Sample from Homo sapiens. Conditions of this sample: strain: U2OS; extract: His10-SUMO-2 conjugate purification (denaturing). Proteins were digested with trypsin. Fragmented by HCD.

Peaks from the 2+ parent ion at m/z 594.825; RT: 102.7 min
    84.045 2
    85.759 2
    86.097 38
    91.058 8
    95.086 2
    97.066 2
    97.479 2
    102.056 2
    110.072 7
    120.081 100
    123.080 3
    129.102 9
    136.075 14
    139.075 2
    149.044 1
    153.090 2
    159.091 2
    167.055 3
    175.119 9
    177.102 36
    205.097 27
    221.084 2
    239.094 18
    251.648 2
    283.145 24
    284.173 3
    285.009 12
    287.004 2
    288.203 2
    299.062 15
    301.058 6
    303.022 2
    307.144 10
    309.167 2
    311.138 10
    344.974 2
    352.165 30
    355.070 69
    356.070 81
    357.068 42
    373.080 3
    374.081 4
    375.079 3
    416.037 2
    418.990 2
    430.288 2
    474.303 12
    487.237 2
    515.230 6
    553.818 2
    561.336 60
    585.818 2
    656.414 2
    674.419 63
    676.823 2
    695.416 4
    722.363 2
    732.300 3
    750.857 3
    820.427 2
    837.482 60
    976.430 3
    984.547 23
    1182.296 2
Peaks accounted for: {"175.119": "y_1 +R", "288.203": "y_2 +L", "474.303": "y_4 +SV", "561.336": "y_5 +S", "674.419": "y_6 +L", "837.482": "y_7 +Y", "984.547": "y_8 +F", "205.097": "b_2 +GF", "352.165": "b_3 +F", "515.230": "b_4 +Y", "656.414": "y_6-H2O", "177.102": "a_2", "487.237": "a_4", "585.818": "prec-H2O^2", "283.145": "FY-CO internal", "311.138": "FY internal", "86.097": "imm. L/I", "120.081": "imm. F", "136.075": "imm. Y"}
Sequences that fit:
1. GFFYLSSVLR 99%
Formula: C58H85N13O14
Bond coverage: 7 of 9
From protein: Zinc finger protein 865 (ZNF865, P0CJ78)
Protein's organism: Homo sapiens
Neutral mass: 1187.635 Da
Stretches of unproven order: G1-F2, S7-V8